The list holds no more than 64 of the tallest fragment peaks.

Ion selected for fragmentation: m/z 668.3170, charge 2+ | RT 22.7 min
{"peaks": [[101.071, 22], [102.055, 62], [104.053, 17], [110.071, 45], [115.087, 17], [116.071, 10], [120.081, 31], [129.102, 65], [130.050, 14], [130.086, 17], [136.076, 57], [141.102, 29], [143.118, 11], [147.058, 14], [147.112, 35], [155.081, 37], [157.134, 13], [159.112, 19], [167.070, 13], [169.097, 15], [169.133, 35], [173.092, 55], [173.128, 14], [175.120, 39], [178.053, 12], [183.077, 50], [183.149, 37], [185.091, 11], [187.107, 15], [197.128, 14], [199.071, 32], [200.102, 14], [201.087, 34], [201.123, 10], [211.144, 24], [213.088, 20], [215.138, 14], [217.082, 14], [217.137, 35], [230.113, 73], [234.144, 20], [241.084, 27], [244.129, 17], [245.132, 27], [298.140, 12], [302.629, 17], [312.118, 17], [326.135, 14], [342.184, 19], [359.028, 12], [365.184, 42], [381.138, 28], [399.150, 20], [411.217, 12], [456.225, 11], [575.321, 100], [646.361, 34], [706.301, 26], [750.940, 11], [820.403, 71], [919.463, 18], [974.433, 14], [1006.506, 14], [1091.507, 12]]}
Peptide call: EAESVC(+71.04)APIMSK 0.90
Molecular formula: C55H94N14O20S2
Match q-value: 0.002
Neutral mass: 1334.619 Da
Residues whose order the peaks leave open: E1-A2, P8-I9
Assigned peaks:
147.112,y_1
234.144,y_2
365.184,y_3
575.321,y_5
646.361,y_6
820.403,y_7
919.463,y_8
1006.506,y_9
201.087,b_2
129.102,y_1-H2O
130.086,y_1-NH3
183.077,b_2-H2O
312.118,b_3-H2O
399.150,b_4-H2O
102.055,a_1
173.092,a_2
342.184,internal PIM
456.225,internal C(+71.04)API
104.053,imm M

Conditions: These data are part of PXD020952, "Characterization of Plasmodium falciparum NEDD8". Source species: Plasmodium falciparum D10. The sample: strain: D10; material: asexual erythrocytic stage parasites (saponin-isolated); treatment: anti-HA immunoprecipitation; medium: RPMI1640-albumax in human erythrocytes; time: asynchronous culture; extract: anti-HA immunoprecipitate, in-gel trypsin digest. Protease for the digest: trypsin. Data were collected with HCD fragmentation on Q Exactive HF.